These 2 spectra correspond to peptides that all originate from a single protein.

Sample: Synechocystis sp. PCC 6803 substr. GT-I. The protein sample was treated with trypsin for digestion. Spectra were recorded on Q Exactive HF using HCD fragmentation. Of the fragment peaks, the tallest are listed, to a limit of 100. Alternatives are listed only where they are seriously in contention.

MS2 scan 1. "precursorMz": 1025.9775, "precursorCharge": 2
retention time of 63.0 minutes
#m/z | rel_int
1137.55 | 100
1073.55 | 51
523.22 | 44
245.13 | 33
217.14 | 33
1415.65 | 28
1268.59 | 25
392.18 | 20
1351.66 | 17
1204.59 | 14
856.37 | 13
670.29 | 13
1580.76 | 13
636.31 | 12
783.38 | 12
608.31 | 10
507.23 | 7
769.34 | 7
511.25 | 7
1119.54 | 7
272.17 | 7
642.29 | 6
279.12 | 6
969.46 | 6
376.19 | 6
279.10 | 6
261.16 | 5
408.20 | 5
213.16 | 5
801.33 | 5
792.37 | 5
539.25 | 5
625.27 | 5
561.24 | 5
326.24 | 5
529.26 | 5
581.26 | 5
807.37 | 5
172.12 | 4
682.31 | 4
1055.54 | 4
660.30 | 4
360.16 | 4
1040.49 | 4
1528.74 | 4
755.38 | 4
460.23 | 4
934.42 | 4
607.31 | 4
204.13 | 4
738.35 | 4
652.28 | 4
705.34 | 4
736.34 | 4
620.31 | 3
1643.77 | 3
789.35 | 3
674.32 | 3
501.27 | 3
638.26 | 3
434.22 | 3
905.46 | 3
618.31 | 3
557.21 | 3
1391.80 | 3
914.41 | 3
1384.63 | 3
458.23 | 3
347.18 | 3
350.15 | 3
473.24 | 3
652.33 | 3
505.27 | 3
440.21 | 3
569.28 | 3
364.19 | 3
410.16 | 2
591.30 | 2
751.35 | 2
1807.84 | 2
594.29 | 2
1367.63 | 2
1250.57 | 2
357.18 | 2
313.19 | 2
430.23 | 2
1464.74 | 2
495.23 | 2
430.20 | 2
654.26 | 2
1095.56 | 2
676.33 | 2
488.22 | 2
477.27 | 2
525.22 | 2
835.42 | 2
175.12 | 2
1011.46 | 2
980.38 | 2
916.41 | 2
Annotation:
mz,ion
204.13,y2
434.22,y4
581.26,y5
682.31,y6
769.34,y7
856.37,y8
969.46,y9
1040.49,y10
1137.55,y11
569.28,y11++
1268.59,y12
1415.65,y13
1528.74,y14
1643.77,y15
245.13,b2
408.20,b3
523.22,b4
636.31,b5
783.38,b6
914.41,b7
1011.46,b8
618.31,y6-CH4SO
705.34,y7-CH4SO
792.37,y8-CH4SO
905.46,y9-CH4SO
1073.55,y11-CH4SO
1119.54,y11-H2O
1204.59,y12-CH4SO
1250.57,y12-H2O
1351.66,y13-CH4SO
1464.74,y14-CH4SO
217.14,a2
495.23,a4
608.31,a5
755.38,a6
261.16,internal IF
279.10,internal YD
279.12,internal FM
376.19,internal DIF
392.18,internal IYD
505.27,internal IYDI
507.23,internal DIFM
539.25,internal YDIF
Proposed peptide: MIYDIFMPALSSTM[Oxidation]TEGK
Reliability: very high

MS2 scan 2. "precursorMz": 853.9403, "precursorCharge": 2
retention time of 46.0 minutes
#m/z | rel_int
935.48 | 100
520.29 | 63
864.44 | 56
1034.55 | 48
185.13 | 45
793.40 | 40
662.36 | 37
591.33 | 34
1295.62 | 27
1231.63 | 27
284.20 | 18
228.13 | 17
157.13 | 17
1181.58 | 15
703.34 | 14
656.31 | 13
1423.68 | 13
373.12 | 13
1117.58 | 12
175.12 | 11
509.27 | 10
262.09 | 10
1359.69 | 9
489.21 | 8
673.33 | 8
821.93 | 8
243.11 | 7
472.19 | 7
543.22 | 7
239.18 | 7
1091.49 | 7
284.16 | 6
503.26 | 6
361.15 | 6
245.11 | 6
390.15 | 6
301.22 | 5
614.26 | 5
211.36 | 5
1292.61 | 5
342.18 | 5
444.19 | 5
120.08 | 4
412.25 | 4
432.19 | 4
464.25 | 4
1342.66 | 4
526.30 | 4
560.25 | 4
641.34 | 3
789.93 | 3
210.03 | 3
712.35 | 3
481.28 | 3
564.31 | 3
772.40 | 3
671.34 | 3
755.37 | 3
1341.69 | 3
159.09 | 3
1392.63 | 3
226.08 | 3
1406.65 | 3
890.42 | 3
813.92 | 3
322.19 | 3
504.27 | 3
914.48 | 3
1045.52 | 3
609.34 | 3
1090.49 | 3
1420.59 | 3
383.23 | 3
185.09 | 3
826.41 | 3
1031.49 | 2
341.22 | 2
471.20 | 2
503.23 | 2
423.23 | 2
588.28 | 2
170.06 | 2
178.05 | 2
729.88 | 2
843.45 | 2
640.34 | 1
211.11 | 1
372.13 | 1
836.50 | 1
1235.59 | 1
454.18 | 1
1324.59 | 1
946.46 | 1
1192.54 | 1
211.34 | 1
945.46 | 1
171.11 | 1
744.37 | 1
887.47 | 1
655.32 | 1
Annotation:
mz,ion
175.12,y1
322.19,y2
423.23,y3
520.29,y4
591.33,y5
662.36,y6
793.40,y7
864.44,y8
935.48,y9
1034.55,y10
1181.58,y11
1295.62,y12
1423.68,y13
712.35,y13++
185.13,b2
284.20,b3
412.25,b4
526.30,b5
673.33,b6
772.40,b7
843.45,b8
914.48,b9
1045.52,b10
503.26,y4-NH3
1117.58,y11-CH4SO
1231.63,y12-CH4SO
1359.69,y13-CH4SO
1406.65,y13-NH3
703.34,y13-H2O++
509.27,b5-NH3
609.34,b6-CH4SO
655.32,b6-H2O
656.31,b6-NH3
755.37,b7-NH3
826.41,b8-NH3
157.13,a2
171.11,internal VA
228.13,internal VQ
243.11,internal QN
262.09,internal NM[Oxidation]
341.22,internal LVQ
342.18,internal VQN
361.15,internal NM[Oxidation]V
390.15,internal QNM[Oxidation]
432.19,internal NM[Oxidation]VA
489.21,internal VQNM[Oxidation]
120.08,imm F
Proposed peptide: ALVQNM[Oxidation]VAAMAAPTFR
Reliability: very high

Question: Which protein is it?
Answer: Dihydrolipoamide acetyltransferase component of pyruvate dehydrogenase complex (odhB, P74510).

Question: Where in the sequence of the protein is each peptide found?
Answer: MIYDIFMPALSSTMTEGK (1-18), ALVQNMVAAMAAPTFR (222-237).

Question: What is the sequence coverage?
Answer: The covered part amounts to 34 of 433 residues (8%).